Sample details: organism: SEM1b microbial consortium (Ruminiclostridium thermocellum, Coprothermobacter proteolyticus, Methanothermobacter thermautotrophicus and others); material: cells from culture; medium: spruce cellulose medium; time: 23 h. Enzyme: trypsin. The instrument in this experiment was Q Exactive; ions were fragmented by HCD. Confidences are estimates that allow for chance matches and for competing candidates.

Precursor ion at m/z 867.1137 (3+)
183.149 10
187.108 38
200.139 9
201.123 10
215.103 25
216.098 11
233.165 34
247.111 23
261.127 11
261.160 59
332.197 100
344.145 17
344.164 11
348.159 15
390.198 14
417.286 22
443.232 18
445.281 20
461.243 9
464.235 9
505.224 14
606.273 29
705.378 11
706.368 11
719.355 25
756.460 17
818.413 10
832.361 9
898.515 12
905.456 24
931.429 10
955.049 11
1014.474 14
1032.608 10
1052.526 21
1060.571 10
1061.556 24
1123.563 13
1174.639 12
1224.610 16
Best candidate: FIAIPSTSGTATEVTAFSVITDNEK, 99%
Mods: none
Monoisotopic mass: 2598.3065 Da
Mass error: +4.9 ppm
Bond coverage: 11 of 24
Neutral mass: 2598.319 Da
Residues whose order the peaks leave open: F1-I2, P5-V14, S18-V19, N23-K25
Assigned peaks: y3 +NEK (390.20), y4 +D (505.22), y5 +T (606.27), y6 +I (719.36), y8 +SV (905.46), y9 +F (1052.53), y10 +A (1123.56), y11 +T (1224.61), b2 +FI (261.16), b3 +A (332.20), b4 +I (445.28), a2 (233.17), a4 (417.29), internal SV (187.11), internal VT (201.12)